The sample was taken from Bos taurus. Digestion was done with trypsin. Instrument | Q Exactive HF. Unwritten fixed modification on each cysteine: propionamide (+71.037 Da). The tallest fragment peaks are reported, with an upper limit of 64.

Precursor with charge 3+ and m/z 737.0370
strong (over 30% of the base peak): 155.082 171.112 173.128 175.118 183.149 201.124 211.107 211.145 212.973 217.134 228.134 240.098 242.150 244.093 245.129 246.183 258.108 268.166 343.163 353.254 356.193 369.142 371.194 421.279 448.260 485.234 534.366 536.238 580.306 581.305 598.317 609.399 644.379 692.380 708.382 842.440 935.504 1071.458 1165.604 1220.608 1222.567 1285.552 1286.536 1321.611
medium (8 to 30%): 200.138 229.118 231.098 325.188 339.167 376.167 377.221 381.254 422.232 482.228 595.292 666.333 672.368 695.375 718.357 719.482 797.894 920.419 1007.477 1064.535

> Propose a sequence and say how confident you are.
VQQELPFMATENIIM[Oxidation]AMVK
Confidence: almost certain

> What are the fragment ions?
598.32 = b5; 708.38 = y6; 228.13 = b2; 842.44 = b7; 935.50 = y8; 644.38 = y6-64; 246.18 = y2; 1165.60 = y10; 448.26 = y4; 356.19 = b3; 371.19 = internal-QEL; 580.31 = b5-18; 211.11 = b2-17; 485.23 = b4; 376.17 = internal-PFM; 1064.54 = y9; 339.17 = b3-17; 377.22 = y3; 695.38 = b6; 797.89 = y14-17^2; 200.14 = a2; 595.29 = y5

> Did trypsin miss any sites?
No site was missed.